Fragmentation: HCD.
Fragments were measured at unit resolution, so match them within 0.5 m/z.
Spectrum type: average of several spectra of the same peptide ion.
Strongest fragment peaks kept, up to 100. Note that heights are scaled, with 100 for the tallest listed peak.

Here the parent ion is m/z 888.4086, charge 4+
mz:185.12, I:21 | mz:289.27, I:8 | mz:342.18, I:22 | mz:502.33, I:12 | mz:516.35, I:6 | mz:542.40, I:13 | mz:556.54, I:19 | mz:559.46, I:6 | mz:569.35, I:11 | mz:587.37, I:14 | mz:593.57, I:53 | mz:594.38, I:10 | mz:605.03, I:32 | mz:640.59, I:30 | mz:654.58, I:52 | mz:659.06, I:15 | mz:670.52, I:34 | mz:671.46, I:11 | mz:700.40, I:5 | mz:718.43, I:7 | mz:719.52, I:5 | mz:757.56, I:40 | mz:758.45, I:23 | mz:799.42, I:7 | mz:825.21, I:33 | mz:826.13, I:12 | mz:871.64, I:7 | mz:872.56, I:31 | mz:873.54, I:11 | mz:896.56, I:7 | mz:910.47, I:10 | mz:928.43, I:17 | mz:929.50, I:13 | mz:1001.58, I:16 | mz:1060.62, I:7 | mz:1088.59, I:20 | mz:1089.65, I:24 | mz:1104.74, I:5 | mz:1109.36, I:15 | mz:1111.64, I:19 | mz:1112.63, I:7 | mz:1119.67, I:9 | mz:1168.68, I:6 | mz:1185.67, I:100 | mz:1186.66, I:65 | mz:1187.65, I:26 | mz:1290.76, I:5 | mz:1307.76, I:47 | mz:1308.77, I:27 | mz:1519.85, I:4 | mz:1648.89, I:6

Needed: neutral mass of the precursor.
It is 3549.605 Da, since (m/z − 1.00728) × 4 gives that value.

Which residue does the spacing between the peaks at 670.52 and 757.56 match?
A gap of 87.04 fits serine (S), residue mass 87.03.

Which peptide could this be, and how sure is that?
1. KSETLAHETNPVPDEPGSDTEMPSEDSPAVDIR: 99%

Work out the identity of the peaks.
y4 502.33 | b5-NH3 542.40 | b10^2 556.54 | b5 559.46 | y11^2 593.57 | b11^2 605.03 | b12^2 654.58 | y12^2 659.06 | y6 670.52 | y6+i 671.46 | y7 757.56 | y7+i 758.45 | b15^2 825.21 | y8 872.56 | b8 896.56 | y9 1001.58 | y10 1088.59 | b21-H2O^2 1109.36 | b10 1111.64 | b10+i 1112.63 | y11-NH3 1168.68 | y11 1185.67 | y11+i 1186.66 | b12-NH3 1290.76 | b12 1307.76 | b12+i 1308.77 | b14 1519.85 | b15 1648.89

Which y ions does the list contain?
y4, y6, y7, y8, y9, y10, y11 and y12.

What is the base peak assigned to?
That peak, m/z 1185.67, is y11: the last 11 residues (PSEDSPAVDIR), charge 1+.

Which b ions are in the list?
b5, b8, b10, b11, b12, b14 and b15.